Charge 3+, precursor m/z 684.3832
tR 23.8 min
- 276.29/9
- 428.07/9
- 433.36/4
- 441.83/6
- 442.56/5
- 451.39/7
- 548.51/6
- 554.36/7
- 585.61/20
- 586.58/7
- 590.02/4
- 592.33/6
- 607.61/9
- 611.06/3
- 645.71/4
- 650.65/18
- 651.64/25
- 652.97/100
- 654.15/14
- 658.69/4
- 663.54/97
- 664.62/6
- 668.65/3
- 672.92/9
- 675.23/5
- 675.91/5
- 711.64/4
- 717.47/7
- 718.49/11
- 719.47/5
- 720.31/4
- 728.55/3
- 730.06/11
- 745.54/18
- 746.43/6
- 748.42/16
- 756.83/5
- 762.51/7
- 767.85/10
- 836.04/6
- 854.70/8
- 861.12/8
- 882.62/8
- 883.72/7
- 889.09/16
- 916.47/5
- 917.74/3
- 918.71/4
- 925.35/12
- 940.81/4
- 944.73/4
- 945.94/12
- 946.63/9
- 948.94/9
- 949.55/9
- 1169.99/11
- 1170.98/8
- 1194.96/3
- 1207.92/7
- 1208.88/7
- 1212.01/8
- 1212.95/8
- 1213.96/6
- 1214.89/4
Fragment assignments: y2 (276.29), b5++ (441.83), y11++ (585.61), b8++ (590.02), y7 or b4 (745.54), b12++ (767.85), a5 (854.70), b5 (882.62), y9 (944.73)
Assignment: [+304.2071]-ALQQHPQAQGGLLETR, 99%
Chemical formula: C82[13C]7H148N26[15N]2O27; Theoretical neutral mass: 2050.1244 Da; Precursor error: +1.6 ppm; Explained intensity: 13%; Backbone bonds with an ion: 5 of 15; From protein: Coiled-coil domain-containing protein 141 (CCDC141, Q6ZP82); Protein positions: 1331-1346; Species: Homo sapiens; Neutral mass: 2050.128 Da; Order not fixed by the main ion series: A1-H5, P6-Q7, Q9-L12, L13-E14, T15-R16

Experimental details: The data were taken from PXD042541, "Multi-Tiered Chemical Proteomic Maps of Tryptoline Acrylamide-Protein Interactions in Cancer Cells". The sample material stems from Homo sapiens. Conditions of this sample: strain: Ramos; material: cells. Peptides were generated by digestion with trypsin. Fragmentation was carried out by CID. Fragment tolerance: 0.5 m/z.